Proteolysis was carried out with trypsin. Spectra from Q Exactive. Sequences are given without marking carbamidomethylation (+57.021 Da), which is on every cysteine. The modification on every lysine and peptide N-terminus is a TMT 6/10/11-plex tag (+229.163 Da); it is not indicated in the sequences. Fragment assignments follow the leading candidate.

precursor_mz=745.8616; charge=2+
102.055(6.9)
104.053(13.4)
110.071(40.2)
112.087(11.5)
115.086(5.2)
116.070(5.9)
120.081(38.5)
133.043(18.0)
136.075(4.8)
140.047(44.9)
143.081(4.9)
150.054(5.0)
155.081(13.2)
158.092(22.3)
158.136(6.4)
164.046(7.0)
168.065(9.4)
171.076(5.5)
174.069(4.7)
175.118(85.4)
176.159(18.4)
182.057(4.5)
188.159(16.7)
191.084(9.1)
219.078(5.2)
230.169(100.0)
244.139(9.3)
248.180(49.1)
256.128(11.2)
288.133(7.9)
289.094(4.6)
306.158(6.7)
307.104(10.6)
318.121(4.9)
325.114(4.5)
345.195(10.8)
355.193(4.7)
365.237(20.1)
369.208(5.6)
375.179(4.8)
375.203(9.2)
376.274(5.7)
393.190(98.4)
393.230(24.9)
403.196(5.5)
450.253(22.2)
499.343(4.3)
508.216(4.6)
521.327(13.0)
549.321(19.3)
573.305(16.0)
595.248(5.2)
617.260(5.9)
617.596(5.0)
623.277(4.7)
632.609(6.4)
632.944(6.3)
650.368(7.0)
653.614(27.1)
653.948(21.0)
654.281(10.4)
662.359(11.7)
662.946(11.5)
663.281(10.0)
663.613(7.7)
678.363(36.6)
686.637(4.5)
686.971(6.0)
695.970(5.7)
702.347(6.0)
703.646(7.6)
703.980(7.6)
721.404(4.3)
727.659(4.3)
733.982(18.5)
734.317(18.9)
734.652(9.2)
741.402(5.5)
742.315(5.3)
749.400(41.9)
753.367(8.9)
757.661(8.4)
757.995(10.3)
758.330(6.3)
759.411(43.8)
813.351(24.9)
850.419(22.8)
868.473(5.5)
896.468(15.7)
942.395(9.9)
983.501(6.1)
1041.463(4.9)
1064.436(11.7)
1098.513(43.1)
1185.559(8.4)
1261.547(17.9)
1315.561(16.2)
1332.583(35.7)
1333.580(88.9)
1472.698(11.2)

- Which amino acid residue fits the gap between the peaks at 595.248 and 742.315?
  That is a gap of 147.067, so it matches phenylalanine (F) (residue mass 147.068).

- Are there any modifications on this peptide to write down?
  No.

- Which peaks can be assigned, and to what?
  175.118 -> y(1) +R | 306.158 -> y(2) +M | 393.190 -> y(3) +S | 508.216 -> y(4) +D | 595.248 -> y(5) +S | 742.315 -> y(6) +F | 813.351 -> y(7) +A | 942.395 -> y(8) +E | 1041.463 -> y(9) +V | 393.230 -> b(1) +Y | 450.253 -> b(2) +G | 549.321 -> b(3) +V | 678.363 -> b(4) +E | 749.400 -> b(5) +A | 896.468 -> b(6) +F | 983.501 -> b(7) +S | 1185.559 -> b(9) +DS | 158.092 -> y(1)-NH3 | 375.179 -> y(3)-H2O | 365.237 -> a(1) | 521.327 -> a(3) | 650.368 -> a(4) | 721.404 -> a(5) | 868.473 -> a(6) | 102.055 -> Imm-E | 104.053 -> Imm-M | 112.087 -> Imm-R-NH3 | 120.081 -> Imm-F | 136.075 -> Imm-Y | 230.169 -> cleaved tag

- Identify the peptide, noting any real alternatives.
  YGVEAFSDSMR (prob. 0.99)

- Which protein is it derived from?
  Uncharacterized protein (NEMVEDRAFT_v1g177208, A7RFL9), residues 196 to 206.